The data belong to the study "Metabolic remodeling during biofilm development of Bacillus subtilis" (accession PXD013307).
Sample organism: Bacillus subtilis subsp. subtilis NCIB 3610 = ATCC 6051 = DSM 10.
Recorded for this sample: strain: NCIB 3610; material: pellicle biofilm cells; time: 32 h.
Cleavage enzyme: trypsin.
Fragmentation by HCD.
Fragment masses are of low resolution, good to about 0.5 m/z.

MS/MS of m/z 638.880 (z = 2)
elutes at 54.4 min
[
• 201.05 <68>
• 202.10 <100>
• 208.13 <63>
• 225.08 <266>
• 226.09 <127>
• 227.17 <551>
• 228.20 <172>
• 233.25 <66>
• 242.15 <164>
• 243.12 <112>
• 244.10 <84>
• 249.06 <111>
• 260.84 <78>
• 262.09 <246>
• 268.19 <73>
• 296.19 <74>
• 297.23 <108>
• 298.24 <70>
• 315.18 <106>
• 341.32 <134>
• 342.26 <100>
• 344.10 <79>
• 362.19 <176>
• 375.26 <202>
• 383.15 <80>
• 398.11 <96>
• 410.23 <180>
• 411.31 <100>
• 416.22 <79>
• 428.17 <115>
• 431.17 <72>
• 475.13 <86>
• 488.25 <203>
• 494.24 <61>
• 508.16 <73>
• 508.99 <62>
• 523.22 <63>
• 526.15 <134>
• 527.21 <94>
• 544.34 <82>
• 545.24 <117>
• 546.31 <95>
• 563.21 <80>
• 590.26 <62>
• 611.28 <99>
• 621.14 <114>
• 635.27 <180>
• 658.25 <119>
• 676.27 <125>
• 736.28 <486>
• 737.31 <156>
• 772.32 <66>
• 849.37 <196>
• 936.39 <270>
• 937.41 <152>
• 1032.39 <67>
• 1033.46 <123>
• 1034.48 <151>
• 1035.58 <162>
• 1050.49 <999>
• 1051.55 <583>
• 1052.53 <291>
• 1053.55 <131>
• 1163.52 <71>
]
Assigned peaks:
mz,ion
262.09,y2
375.26,y3
488.25,y4
635.27,y5
736.28,y6
849.37,y7
936.39,y8
1050.49,y9
1163.52,y10
227.17,b2
341.32,b3
428.17,b4
416.22,y7-18(2+)
1032.39,y9-18
1033.46,y9-17
410.23,b4-18
523.22,b5-18
772.32,b7-17
737.31,y6 M+1
937.41,y8 M+1
1051.55,y9 M+1
Interpretation: LINSITFLIDK, probability 0.99
PTMs: none; Calculated mass: 1275.7438 Da; Share of listed intensity explained: 52%; Protein: Putative lipoprotein YvcA (yvcA, O06965); Organism: Bacillus subtilis; Neutral mass: 1275.745 Da